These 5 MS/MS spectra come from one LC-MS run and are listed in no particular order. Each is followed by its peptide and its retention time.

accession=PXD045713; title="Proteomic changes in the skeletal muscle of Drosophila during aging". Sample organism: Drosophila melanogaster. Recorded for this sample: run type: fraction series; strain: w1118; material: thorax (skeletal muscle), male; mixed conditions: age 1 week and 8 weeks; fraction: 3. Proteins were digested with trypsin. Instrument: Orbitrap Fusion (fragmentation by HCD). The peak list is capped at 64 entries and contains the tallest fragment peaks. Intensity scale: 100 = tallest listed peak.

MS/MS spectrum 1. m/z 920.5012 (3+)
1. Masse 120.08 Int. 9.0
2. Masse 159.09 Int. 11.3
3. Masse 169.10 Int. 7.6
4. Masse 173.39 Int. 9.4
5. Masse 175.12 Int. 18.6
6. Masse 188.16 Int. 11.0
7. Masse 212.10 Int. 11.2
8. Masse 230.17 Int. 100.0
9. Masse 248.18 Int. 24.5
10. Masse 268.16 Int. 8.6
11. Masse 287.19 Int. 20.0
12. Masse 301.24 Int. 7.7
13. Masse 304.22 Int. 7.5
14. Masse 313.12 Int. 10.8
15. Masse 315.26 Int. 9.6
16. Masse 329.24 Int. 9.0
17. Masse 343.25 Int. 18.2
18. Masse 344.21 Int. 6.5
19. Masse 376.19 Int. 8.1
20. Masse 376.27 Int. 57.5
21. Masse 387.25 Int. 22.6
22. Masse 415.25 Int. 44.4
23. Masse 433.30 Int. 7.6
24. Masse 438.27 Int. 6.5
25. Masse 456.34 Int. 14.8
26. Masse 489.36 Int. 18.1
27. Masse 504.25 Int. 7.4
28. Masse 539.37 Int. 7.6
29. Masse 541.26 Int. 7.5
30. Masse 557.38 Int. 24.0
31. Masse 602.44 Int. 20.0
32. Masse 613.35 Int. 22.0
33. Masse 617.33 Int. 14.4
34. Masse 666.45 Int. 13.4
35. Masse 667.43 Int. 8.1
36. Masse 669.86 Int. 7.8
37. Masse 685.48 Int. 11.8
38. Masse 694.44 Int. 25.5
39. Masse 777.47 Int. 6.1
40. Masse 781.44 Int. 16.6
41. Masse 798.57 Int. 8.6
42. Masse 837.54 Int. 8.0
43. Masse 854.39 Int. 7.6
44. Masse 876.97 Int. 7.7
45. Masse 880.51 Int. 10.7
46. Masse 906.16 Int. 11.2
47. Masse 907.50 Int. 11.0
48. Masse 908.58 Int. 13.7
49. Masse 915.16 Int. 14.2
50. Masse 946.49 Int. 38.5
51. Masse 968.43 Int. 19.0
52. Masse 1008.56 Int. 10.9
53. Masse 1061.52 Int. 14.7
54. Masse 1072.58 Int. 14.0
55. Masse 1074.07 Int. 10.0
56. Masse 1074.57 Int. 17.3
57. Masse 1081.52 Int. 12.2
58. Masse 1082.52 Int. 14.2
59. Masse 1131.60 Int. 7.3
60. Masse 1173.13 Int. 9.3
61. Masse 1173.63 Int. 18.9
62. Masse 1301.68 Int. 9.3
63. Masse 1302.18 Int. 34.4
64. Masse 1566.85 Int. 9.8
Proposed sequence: (tmt)-GQPTPAVQWFK(tmt)DSIEIQSGGR
Posterior probability: 0.99
Fragment ions: immonium F = 120.08 | immonium W = 159.09 | y1 = 175.12 | cleaved tag = 230.17 | internal-PAV = 268.16 | b1 = 287.19 | y4 = 376.19 | a2 = 387.25 | b2 = 415.25 | y5 = 504.25 | b4 = 613.35 | y6 = 617.33 | b6 = 781.44 | b7 = 880.51 | b12^2+ = 907.50 | y9 = 946.49 | b8 = 1008.56 | y10 = 1061.52 | y17^2+ = 1074.07 | y17^2+ isotope = 1074.57 | y19^2+ = 1173.13 | y19^2+ isotope = 1173.63
Elution time: 105.9 minutes

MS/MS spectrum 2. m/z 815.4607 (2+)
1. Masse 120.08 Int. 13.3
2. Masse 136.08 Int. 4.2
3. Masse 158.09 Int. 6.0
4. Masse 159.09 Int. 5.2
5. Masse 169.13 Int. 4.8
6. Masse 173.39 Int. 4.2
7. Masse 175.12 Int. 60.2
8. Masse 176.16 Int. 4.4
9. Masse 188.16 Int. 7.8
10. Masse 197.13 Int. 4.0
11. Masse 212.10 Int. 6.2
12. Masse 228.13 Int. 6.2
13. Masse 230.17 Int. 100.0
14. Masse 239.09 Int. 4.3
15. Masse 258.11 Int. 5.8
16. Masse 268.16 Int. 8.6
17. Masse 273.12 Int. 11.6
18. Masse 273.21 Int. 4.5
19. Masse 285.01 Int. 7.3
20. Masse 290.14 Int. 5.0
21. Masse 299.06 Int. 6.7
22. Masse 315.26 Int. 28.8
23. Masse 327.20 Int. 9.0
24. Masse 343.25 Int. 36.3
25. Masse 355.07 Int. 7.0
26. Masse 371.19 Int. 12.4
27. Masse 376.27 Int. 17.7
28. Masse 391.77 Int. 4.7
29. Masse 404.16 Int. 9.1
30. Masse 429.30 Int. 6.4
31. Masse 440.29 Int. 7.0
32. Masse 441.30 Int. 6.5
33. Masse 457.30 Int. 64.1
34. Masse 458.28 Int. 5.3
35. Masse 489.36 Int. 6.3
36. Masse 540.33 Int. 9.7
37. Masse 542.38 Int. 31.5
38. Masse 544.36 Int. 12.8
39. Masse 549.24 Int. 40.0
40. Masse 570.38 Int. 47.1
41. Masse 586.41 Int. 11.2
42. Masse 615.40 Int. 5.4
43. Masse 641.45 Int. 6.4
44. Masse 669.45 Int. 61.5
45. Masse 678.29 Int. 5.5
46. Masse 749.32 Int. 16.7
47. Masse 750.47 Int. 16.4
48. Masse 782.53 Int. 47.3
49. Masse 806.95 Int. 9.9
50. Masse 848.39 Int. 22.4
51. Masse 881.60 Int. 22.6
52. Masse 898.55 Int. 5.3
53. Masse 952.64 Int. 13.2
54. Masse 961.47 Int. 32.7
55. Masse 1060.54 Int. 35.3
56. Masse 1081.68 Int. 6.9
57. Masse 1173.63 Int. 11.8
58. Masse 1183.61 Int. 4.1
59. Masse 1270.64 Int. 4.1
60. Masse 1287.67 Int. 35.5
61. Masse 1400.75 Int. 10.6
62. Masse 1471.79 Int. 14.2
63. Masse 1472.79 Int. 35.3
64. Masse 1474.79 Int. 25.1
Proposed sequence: (tmt)-LNIVIVAEGAMDR
Posterior probability: 0.99
Fragment ions: y1-17 = 158.09 | y1 = 175.12 | internal-NI = 228.13 | cleaved tag = 230.17 | internal-AEG = 258.11 | y2-17 = 273.12 | y2 = 290.14 | a1 = 315.26 | internal-NIV = 327.20 | b1 = 343.25 | y3-17 = 404.16 | a2 = 429.30 | internal-NIVI = 440.29 | b2 = 457.30 | a3 = 542.38 | y5 = 549.24 | b3 = 570.38 | a4 = 641.45 | b4 = 669.45 | y6 = 678.29 | y7 = 749.32 | b5 = 782.53 | prec-17^2+ = 806.95 | y8 = 848.39 | b6 = 881.60 | b7 = 952.64 | y9 = 961.47 | y10 = 1060.54 | b8 = 1081.68 | y11 = 1173.63 | y12-17 = 1270.64 | y12 = 1287.67
Elution time: 118.8 minutes

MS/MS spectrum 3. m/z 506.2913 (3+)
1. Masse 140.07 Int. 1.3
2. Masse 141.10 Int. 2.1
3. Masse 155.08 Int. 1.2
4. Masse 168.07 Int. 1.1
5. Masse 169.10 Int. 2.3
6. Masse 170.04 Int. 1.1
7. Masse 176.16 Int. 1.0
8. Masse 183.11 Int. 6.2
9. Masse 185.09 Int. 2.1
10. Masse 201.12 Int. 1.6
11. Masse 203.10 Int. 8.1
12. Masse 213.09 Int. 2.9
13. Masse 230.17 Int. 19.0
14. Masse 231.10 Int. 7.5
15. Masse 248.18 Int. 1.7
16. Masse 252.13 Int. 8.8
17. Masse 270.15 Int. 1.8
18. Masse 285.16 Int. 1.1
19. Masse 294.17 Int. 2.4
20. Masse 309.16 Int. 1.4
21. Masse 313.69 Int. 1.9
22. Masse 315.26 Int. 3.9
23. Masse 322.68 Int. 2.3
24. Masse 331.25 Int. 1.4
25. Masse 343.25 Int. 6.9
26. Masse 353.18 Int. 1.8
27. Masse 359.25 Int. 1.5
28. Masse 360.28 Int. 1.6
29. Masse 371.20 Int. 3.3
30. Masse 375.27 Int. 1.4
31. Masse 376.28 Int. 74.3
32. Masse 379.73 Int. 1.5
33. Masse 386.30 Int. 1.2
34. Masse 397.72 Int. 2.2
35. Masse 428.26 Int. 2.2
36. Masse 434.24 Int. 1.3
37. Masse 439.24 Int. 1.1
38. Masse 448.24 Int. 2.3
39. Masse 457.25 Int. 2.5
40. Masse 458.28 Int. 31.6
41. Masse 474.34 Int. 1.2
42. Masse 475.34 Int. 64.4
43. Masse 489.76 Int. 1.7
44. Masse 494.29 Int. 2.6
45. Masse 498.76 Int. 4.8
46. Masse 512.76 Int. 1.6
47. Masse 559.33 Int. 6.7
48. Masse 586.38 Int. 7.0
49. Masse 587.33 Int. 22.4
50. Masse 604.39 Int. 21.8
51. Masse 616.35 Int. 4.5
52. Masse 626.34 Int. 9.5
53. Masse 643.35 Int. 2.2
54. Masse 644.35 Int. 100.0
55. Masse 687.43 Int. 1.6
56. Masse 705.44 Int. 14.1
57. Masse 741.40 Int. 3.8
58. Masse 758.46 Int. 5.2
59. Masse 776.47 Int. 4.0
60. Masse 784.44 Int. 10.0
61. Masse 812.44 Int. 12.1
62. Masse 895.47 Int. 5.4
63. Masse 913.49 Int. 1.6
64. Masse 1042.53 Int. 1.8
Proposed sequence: (tmt)-LDEGPATEVK(tmt)
Posterior probability: 0.99
Fragment ions: internal-PA-28 = 141.10 | internal-GP = 155.08 | internal-PA = 169.10 | internal-TE-28 = 203.10 | internal-TE-18 = 213.09 | cleaved tag = 230.17 | internal-TE = 231.10 | internal-PAT-18 = 252.13 | internal-PAT = 270.15 | a1 = 315.26 | b1 = 343.25 | y1-17 = 359.25 | y1 = 376.28 | y5-18^2+ = 379.73 | y6-18^2+ = 428.26 | b2 = 458.28 | y2 = 475.34 | a3 = 559.33 | y3-18 = 586.38 | b3 = 587.33 | y3 = 604.39 | a4 = 616.35 | b4-18 = 626.34 | b4 = 644.35 | y4-18 = 687.43 | y4 = 705.44 | b5 = 741.40 | y5-18 = 758.46 | y5 = 776.47 | a6 = 784.44 | b6 = 812.44 | b7-18 = 895.47 | b7 = 913.49 | b8 = 1042.53
Elution time: 48.8 minutes

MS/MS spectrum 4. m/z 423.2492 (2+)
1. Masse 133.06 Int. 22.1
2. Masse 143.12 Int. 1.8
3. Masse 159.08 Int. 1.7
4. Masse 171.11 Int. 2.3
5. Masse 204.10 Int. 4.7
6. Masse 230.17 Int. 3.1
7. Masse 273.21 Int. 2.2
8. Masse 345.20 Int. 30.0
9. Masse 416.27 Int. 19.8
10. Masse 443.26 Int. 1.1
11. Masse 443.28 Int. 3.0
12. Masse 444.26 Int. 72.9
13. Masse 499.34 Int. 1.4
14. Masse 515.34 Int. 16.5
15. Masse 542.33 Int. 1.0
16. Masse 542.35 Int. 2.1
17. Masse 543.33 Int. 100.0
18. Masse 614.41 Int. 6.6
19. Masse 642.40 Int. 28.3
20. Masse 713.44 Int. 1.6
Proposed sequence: (tmt)-DVVVAGG
Posterior probability: 0.95
Fragment ions: y2 = 133.06 | internal-VA-28 = 143.12 | internal-VA = 171.11 | y3 = 204.10 | cleaved tag = 230.17 | b1 = 345.20 | a2 = 416.27 | b2 = 444.26 | a3 = 515.34 | b3 = 543.33 | a4 = 614.41 | b4 = 642.40 | b5 = 713.44
Elution time: 40.8 minutes

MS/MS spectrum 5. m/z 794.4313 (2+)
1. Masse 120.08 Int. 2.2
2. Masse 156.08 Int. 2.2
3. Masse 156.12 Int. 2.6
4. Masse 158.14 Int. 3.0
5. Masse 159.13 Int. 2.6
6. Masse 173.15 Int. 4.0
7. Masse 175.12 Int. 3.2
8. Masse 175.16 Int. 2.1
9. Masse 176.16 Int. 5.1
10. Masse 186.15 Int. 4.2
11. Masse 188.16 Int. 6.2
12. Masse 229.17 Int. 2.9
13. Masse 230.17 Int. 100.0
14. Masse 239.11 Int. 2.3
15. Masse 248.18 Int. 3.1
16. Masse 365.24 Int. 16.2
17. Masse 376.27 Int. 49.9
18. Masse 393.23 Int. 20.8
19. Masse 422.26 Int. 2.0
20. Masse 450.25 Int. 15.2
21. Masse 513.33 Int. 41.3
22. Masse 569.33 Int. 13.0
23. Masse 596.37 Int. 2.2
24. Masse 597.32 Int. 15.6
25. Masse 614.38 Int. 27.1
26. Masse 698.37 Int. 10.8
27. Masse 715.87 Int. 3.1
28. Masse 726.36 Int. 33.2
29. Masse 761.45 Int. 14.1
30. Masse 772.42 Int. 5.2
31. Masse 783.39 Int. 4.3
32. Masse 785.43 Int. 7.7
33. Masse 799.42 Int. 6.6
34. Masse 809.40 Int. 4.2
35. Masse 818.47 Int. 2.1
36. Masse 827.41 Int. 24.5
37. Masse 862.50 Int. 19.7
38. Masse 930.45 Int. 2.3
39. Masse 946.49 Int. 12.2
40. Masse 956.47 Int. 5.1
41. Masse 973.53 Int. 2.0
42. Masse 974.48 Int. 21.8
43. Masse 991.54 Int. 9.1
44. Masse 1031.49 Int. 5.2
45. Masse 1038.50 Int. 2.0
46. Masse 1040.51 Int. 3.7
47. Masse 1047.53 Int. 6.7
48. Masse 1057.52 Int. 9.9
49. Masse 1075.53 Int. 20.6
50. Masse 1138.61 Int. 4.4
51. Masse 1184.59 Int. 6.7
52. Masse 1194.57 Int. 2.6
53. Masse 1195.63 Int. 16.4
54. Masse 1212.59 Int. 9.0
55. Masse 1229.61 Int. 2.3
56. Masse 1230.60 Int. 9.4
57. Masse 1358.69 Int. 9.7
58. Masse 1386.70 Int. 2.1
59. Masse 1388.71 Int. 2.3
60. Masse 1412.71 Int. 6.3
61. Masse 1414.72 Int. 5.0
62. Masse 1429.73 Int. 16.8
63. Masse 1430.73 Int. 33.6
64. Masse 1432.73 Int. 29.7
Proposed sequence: (tmt)-YGFETFTHK(tmt)
Posterior probability: 0.99
Fragment ions: immonium F = 120.08 | cleaved tag = 230.17 | internal-TH = 239.11 | a1 = 365.24 | y1 = 376.27 | b1 = 393.23 | a2 = 422.26 | b2 = 450.25 | y2 = 513.33 | a3 = 569.33 | y3-18 = 596.37 | b3 = 597.32 | y3 = 614.38 | a4 = 698.37 | b4 = 726.36 | y4 = 761.45 | prec-18^2+ = 785.43 | a5 = 799.42 | b5-18 = 809.40 | b5 = 827.41 | y5 = 862.50 | a6 = 946.49 | b6-18 = 956.47 | y6-18 = 973.53 | b6 = 974.48 | y6 = 991.54 | a7 = 1047.53 | b7-18 = 1057.52 | b7 = 1075.53 | y7 = 1138.61 | a8 = 1184.59 | b8-18 = 1194.57 | y8 = 1195.63 | b8 = 1212.59
Elution time: 61.5 minutes